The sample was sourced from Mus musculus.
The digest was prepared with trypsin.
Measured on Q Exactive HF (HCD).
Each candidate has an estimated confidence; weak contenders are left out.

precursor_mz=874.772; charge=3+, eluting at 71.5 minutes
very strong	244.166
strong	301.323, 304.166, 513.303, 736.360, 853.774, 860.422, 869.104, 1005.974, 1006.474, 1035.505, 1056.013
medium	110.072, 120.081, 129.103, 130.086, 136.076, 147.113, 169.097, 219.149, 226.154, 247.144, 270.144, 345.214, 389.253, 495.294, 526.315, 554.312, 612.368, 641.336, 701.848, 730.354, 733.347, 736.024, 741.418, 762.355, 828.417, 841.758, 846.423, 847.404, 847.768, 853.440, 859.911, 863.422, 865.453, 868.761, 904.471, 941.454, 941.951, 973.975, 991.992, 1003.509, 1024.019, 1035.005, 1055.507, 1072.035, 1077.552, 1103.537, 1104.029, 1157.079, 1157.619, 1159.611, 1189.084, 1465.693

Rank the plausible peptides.
VFGLHSVSRGM[+15.9949]YDGPVYEVPATPK - 99%

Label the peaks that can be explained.
imm. H (110.072) | imm. F (120.081) | y1-H2O (129.103) | y1-NH3 (130.086) | imm. Y (136.076) | y1 (147.113) | internal-PA (169.097) | a2 (219.149) | y2-H2O (226.154) | y2 (244.166) | b2 (247.144) | internal-PAT (270.144) | b3 (304.166) | y3 (345.214) | y5-H2O (495.294) | y5 (513.303) | a5 (526.315) | b5 (554.312) | y6 (612.368) | b6 (641.336) | b13++ (733.347) | y7 (741.418) | precursor-CH4SO+++ (853.440) | b16++ (859.911) | precursor-H2O+++ (868.761) | precursor-NH3+++ (869.104) | y8 (904.471) | b17++ (941.454) | y17++ (941.951) | b18++ (1005.974) | b18++ 13C (1006.474) | y19++ (1035.005) | b19++ (1055.507) | b19++ 13C (1056.013) | y20++ (1103.537) | b20++ (1104.029) | y11 (1157.619) | b13 (1465.693)

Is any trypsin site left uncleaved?
1, after R9.

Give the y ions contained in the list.
y1, y2, y3, y5, y6, y7, y8, y11, y17, y19 and y20.

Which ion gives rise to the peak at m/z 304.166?
That's b3 at m/z 304.166, in other words the first 3 residues (VFG), charge 1+.